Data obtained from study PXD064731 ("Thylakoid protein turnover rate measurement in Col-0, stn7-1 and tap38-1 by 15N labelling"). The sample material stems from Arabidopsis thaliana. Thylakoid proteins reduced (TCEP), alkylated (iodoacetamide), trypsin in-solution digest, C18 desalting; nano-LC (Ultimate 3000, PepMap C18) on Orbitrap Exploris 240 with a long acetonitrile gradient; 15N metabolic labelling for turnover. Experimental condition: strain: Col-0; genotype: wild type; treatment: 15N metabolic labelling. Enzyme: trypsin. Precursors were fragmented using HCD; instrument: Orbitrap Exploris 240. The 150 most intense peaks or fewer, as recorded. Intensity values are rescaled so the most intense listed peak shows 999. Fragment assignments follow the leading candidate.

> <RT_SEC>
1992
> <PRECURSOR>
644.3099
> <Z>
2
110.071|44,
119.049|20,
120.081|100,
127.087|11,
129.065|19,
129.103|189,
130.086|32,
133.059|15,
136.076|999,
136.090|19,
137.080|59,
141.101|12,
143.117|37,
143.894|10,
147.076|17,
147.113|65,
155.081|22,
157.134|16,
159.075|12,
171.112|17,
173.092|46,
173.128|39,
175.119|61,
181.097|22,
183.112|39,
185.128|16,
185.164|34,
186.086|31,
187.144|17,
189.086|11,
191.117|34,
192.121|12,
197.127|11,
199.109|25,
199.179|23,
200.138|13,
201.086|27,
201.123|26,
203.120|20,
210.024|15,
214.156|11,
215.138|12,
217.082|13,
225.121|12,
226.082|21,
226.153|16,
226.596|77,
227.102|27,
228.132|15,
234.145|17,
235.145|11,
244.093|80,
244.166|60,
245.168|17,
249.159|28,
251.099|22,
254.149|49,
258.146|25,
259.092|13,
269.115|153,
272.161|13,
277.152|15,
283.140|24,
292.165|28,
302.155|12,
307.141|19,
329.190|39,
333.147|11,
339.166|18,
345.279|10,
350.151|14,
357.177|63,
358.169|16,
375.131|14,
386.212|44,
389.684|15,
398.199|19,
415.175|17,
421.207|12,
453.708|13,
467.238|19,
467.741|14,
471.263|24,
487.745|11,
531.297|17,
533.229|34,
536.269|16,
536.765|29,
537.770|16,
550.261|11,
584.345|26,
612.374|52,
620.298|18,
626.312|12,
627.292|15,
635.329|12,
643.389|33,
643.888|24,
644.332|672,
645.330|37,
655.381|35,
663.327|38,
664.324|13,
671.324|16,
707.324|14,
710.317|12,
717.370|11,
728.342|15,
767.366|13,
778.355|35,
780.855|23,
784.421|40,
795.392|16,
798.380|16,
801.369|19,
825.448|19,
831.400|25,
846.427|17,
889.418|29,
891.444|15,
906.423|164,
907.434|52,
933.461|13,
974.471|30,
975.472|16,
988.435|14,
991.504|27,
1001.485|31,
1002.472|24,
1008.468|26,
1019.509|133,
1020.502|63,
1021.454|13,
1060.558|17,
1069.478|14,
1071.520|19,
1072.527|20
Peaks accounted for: 269.115 y2, 292.165 b2, 421.207 b3, 663.327 b5, 778.355 b6, 389.684 b6^2, 906.423 b7, 453.708 b7^2, 1019.509 b8, 251.099 y2-H2O, 533.229 b4-NH3, 1001.485 b8-H2O, 1002.472 b8-NH3, 991.504 a8, 357.177 int IDQ, 136.076 immonium Y, 137.080 immonium Y isotope, 664.324 b5 isotope, 907.434 b7 isotope
Likeliest peptide: YKEEIDQLYS
Match confidence: confident, 98%
PTMs: none
Formula: C58H86N12O21
Precursor mass error: +1.7 ppm
Matched intensity: 35%
Precursor neutral mass: 1286.605 Da
Order not fixed by the main ion series: Y1-K2, E4-I5, Y9-S10